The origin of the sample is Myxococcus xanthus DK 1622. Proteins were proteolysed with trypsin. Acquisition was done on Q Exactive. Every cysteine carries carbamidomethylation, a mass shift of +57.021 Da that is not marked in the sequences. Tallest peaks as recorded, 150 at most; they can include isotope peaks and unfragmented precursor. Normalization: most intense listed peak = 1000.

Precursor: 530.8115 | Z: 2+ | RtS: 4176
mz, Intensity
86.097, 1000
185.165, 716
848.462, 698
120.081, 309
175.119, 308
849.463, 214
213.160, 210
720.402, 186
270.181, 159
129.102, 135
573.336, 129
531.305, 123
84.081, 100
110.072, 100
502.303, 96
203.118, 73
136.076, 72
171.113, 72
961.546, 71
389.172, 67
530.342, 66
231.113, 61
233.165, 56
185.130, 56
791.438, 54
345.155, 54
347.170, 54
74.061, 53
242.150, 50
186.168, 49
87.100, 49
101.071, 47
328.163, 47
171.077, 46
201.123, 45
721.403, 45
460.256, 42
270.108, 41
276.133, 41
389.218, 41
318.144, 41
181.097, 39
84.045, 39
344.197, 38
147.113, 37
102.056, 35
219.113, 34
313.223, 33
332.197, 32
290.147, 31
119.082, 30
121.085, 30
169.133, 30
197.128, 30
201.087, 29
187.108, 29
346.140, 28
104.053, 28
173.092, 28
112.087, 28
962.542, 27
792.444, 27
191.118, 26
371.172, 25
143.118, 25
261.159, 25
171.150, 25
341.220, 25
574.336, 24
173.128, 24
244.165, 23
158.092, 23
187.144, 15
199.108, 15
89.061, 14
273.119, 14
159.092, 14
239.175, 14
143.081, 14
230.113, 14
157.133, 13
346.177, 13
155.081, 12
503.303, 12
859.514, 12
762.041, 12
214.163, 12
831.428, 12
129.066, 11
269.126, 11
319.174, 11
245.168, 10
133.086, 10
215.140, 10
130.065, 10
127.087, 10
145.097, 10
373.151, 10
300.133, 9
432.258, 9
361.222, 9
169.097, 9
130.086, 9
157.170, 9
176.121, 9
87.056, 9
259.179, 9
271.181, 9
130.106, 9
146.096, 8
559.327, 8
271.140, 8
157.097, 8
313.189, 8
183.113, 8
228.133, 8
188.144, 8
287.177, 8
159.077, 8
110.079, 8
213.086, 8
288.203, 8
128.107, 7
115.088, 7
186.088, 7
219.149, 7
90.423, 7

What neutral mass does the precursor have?
1059.608 Da, the result of (m/z minus 1.00728) times 2.

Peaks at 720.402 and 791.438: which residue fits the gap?
Taking the difference yields 71.036, in agreement with alanine (A), residue mass 71.037.

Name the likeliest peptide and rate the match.
VLGAFALVDR
ID confidence: 99%

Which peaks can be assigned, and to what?
y1 = 175.119, y2 = 290.147, y3 = 389.218, y4 = 502.303, y5 = 573.336, y6 = 720.402, y7 = 791.438, y8 = 848.462, y9 = 961.546, b2 = 213.160, b3 = 270.181, b4 = 341.220, b6 = 559.327, y1-NH3 = 158.092, y2-NH3 = 273.119, y8-NH3 = 831.428, a2 = 185.165, a4 = 313.223, int. GA-CO = 101.071, int. GA = 129.066, int. LG-CO = 143.118, int. AL-CO = 157.133, int. LG = 171.113, int. AL = 185.130, int. AF-CO = 191.118, int. AF = 219.113, int. LGA = 242.150, int. GAF = 276.133, int. FAL = 332.197, int. GAFA = 347.170, immonium L/I = 86.097, immonium R-NH3 = 112.087, immonium F = 120.081, immonium L/I isotope = 87.100, immonium F isotope = 121.085, y1 isotope = 176.121, a2 isotope = 186.168, b2 isotope = 214.163, y4 isotope = 503.303, y5 isotope = 574.336, y6 isotope = 721.403, y7 isotope = 792.444, y8 isotope = 849.463, y9 isotope = 962.542

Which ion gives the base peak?
m/z 86.097 is immonium L/I: the immonium ion of leucine or isoleucine.

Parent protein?
Orotate phosphoribosyltransferase (pyrE, Q1D3H4), residues 153 to 162.

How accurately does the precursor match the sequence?
With a calculated m/z of 530.8111, the error comes to +0.7 ppm.

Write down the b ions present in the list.
b2, b3, b4 and b6.